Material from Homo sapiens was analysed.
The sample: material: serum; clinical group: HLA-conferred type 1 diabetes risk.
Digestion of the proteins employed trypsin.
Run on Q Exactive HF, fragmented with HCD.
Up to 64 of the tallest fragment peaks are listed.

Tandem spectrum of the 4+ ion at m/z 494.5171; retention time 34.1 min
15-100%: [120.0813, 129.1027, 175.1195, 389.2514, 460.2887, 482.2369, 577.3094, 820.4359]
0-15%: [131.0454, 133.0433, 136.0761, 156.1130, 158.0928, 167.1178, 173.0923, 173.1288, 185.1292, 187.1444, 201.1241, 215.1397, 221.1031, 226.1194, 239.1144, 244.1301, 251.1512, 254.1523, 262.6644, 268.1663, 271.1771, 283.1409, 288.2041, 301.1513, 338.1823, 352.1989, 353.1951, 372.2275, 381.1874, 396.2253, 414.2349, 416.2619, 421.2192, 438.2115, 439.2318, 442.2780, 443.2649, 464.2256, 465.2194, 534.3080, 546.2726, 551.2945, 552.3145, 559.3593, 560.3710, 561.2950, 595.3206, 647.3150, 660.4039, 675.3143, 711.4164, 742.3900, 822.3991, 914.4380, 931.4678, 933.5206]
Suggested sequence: [Carbamyl]-SLHTLFGDKLC[Carbamidomethyl]TVATLR
Match confidence: 90%
Chemical formula: C86H143N25O26S
Monoisotopic mass: 1974.0357 Da
Precursor error: +1.8 ppm
Explained intensity: 80%
Bonds covered: 15 of 16
Precursor neutral mass: 1974.039 Da
Annotated peaks:
Imm-F	120.08
b1	131.05
Imm-C(cam)	133.04
y1-NH3	158.09
AT internal	173.09
TV-CO internal	173.13
y1	175.12
TL-CO internal	187.14
TV internal	201.12
TL internal	215.14
HT-H2O internal	221.10
b2-H2O	226.12
HT internal	239.11
b2	244.13
LH internal	251.15
y2-NH3	271.18
y2	288.20
GDK internal	301.15
LHT internal	352.20
a3	353.20
y3-NH3	372.23
b3	381.19
y3	389.25
GDKL internal	414.23
y4-H2O	442.28
y4-NH3	443.26
y4	460.29
b4-H2O	464.23
b4	482.24
y5	559.36
b5-H2O	577.31
b5	595.32
y6	660.40
b6	742.39
y7	820.44
b8	914.44
y8	933.52